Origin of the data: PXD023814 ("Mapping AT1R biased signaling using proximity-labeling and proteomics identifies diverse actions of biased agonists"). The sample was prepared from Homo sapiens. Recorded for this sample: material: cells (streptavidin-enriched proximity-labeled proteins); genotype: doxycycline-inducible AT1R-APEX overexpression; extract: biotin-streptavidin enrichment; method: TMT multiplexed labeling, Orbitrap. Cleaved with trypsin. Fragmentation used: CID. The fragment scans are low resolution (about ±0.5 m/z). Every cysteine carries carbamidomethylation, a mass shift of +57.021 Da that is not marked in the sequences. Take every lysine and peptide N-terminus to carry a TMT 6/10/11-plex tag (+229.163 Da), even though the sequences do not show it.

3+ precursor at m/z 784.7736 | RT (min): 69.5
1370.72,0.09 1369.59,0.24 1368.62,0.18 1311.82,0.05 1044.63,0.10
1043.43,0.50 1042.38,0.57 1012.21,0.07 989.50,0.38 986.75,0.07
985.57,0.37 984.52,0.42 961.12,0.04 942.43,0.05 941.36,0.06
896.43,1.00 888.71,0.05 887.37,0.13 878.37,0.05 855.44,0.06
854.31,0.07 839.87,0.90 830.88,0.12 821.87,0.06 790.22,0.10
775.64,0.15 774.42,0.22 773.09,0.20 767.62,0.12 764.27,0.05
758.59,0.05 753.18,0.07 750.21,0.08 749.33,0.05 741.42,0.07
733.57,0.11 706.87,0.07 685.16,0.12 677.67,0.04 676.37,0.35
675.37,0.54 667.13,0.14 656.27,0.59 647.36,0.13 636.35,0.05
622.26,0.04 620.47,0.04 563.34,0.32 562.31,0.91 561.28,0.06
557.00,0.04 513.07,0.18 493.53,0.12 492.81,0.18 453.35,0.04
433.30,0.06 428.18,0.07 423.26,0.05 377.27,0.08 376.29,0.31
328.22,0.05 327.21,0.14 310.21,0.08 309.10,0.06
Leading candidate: TYQMTSTPTQPIVIWK
Estimated probability: 99%
Chemical formula: C103[13C]8H176N22[15N]2O29S | Calculated mass: 2351.2965 Da | Cleavages seen: 12 of 15 | Source protein: Lipolysis-stimulated lipoprotein receptor (LSR, Q86X29) | Location: 112-127 | Measured neutral mass: 2351.299 Da
Interpreted peaks:
ion	m/z
y1+	376.29
y1+ iso1	377.27
y6++	492.81
y7++	557.00
b8-H2O++	561.28
y2+	562.31
y2+ iso1	563.34
b3+	622.26
y9-NH3++ or y9-H2O++	647.36
y9++	656.27
y3+	675.37
b10++	685.16
y10++	706.87
b11++	733.57
b4+	753.18
y4+	774.42
b12++	790.22
b13-H2O++ or b13-NH3++	830.88
b13++	839.87
b5+	854.31
y5+ or b14-H2O++	887.37
b14++	896.43
b6+	941.36
y6+	984.52
b15++	989.50
b7+	1042.38
b10+	1368.62